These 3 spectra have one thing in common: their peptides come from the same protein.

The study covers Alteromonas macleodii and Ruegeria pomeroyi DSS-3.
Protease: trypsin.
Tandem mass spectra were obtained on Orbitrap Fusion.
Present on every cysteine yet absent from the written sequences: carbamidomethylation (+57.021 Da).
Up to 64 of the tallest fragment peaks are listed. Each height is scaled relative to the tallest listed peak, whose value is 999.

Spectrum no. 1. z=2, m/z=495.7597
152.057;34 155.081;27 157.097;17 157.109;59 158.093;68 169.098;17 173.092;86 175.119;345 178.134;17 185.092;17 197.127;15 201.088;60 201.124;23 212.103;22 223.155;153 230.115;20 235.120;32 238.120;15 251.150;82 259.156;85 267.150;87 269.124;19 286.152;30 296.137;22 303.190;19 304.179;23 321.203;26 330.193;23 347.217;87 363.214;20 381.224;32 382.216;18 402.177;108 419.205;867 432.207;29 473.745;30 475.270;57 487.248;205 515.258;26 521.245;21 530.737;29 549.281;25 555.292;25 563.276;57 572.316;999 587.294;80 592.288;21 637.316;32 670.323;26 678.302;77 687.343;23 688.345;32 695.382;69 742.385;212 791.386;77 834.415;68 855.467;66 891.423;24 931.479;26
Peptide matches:
1. RFDPATQR, 99%
Assignments: 175.119 = y1 +R; 572.316 = y5; 687.343 = y6 +D; 834.415 = y7 +F; 304.179 = b2 +RF; 419.205 = b3 +D; 587.294 = b5 +PA; 688.345 = b6 +T; 157.109 = y1-18; 158.093 = y1-17; 286.152 = y2-17; 555.292 = y5-17; 402.177 = b3-17; 487.248 = precursor-17(2+); 155.081 = int AT-18; 169.098 = int PA; 173.092 = int AT; 212.103 = int TQ-18; 230.115 = int TQ

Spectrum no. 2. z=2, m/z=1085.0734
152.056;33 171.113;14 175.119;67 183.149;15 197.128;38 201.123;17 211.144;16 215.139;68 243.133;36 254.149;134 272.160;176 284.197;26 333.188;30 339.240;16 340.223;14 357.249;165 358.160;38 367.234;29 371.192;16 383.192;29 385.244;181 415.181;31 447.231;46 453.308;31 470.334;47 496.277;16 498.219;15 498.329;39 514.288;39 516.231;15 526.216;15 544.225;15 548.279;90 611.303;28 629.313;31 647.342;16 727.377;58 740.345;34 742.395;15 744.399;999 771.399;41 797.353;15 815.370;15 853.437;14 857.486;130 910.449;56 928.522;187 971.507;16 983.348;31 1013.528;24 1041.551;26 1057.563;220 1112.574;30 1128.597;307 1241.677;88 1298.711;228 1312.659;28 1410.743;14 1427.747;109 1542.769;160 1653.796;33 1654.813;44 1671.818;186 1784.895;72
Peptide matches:
1. LTGLIEDEGLAEAIPVTNGTR, 99%
Assignments: 175.119 = y1 +R; 333.188 = y3 +GT; 447.231 = y4 +N; 548.279 = y5 +T; 647.342 = y6 +V; 744.399 = y7 +P; 857.486 = y8 +I; 928.522 = y9 +A; 1057.563 = y10 +E; 1128.597 = y11 +A; 1241.677 = y12 +L; 1298.711 = y13 +G; 1427.747 = y14 +E; 1542.769 = y15 +D; 1671.818 = y16 +E; 1784.895 = y17 +I; 215.139 = b2 +LT; 272.160 = b3 +G; 385.244 = b4 +L; 498.329 = b5 +I; 742.395 = b7 +ED; 1041.551 = b10 +EGL; 1112.574 = b11 +A; 1312.659 = b13 +EA; 727.377 = y7-17; 1653.796 = y16-18; 197.128 = b2-18; 254.149 = b3-18; 367.234 = b4-18; 853.437 = b8-18; 910.449 = b9-18; 357.249 = a4; 470.334 = a5; 171.113 = int GL; 183.149 = int IP-28; 201.123 = int VT; 211.144 = int IP; 243.133 = int IE; 284.197 = int GLI; 358.160 = int IED; 371.192 = int EGLA; 415.181 = int DEGL; 1654.813 = y16-18 M+1

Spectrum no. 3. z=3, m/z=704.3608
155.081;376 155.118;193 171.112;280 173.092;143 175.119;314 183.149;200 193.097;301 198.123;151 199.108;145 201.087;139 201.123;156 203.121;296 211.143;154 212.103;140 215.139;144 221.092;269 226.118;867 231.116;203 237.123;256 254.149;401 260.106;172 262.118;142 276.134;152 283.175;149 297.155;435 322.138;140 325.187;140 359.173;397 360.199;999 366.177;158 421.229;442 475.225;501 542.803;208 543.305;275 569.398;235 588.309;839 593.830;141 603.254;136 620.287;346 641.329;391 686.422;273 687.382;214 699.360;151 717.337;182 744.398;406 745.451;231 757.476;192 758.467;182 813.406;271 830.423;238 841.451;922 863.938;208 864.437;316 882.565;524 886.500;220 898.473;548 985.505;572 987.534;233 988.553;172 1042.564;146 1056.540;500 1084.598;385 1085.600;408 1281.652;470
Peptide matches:
1. VMQFNPLPQASGPGVIDAGGR, 99%
Assignments: 175.119 = y1 +R; 360.199 = y4 +AGG; 475.225 = y5 +D; 588.309 = y6 +I; 687.382 = y7 +V; 744.398 = y8 +G; 841.451 = y9 +P; 421.229 = y9(2+); 898.473 = y10 +G; 985.505 = y11 +S; 1056.540 = y12 +A; 1281.652 = y14 +PQ; 641.329 = y14(2+); 231.116 = b2 +VM; 359.173 = b3 +Q; 620.287 = b5 +FN; 717.337 = b6 +P; 830.423 = b7 +L; 603.254 = b5-17; 203.121 = a2; 155.081 = int GP; 183.149 = int PL-28; 198.123 = int PQ-28; 211.143 = int PL; 212.103 = int NP; 226.118 = int PQ; 254.149 = int PGV; 260.106 = int MQ; 262.118 = int FN; 276.134 = int QF; 297.155 = int PQA; 325.187 = int NPL

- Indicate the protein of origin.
  Transcription-repair-coupling factor (mfd, Q5LRQ1, Ruegeria pomeroyi).

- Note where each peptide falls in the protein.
  RFDPATQR (179-186), VMQFNPLPQASGPGVIDAGGR (327-347), LTGLIEDEGLAEAIPVTNGTR (393-413).

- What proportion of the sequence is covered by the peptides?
  Sequence coverage: 50/1142 residues, 4%.